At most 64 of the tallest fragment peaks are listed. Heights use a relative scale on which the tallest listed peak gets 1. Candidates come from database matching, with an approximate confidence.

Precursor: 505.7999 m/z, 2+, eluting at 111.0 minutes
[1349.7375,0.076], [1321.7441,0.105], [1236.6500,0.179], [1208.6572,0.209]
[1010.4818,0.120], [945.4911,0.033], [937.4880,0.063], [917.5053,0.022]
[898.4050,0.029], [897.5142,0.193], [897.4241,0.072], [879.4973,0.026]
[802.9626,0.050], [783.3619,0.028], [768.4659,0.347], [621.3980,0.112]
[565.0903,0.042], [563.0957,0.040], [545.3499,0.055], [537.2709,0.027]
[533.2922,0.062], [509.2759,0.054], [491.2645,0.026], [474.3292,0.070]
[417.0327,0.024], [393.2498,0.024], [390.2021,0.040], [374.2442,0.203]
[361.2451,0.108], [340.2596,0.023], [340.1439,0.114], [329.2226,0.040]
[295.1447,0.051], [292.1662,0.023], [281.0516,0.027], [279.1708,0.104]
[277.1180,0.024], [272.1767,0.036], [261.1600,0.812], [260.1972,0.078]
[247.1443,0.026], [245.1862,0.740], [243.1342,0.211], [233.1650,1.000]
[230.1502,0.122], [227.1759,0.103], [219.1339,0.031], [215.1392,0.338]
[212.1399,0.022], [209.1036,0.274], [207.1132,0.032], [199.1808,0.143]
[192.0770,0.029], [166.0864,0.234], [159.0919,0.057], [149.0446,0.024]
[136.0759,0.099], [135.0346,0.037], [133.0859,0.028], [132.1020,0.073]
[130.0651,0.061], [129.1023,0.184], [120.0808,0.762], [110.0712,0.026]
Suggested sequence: IEFFITKL
Probability correct: 0.99
Formula: C51H79N9O12
Matched intensity: 29%
Bond coverage: 7 of 7
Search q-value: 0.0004
Taxon: Homo sapiens
Measured neutral mass: 1009.585 Da
Peaks accounted for:
y1 +L: 132.10
y2 +K: 260.20
y3 +T: 361.25
y4 +I: 474.33
y5 +F: 621.40
y6 +F: 768.47
y7 +E: 897.51
b2 +IE: 243.13
b3 +F: 390.20
b4 +F: 537.27
b7 +ITK: 879.50
a2: 215.14
a4: 509.28
Imm-F: 120.08

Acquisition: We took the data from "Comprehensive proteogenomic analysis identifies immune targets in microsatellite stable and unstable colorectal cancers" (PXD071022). Sample: Homo sapiens. Sample conditions: material: primary tumor tissue (large intestine); clinical group: colorectal adenocarcinoma; extract: HLA class I peptides (W6/32 immunoprecipitation). The experiment did not involve protease digestion of the sample. Note that the instrument was Orbitrap Ascend.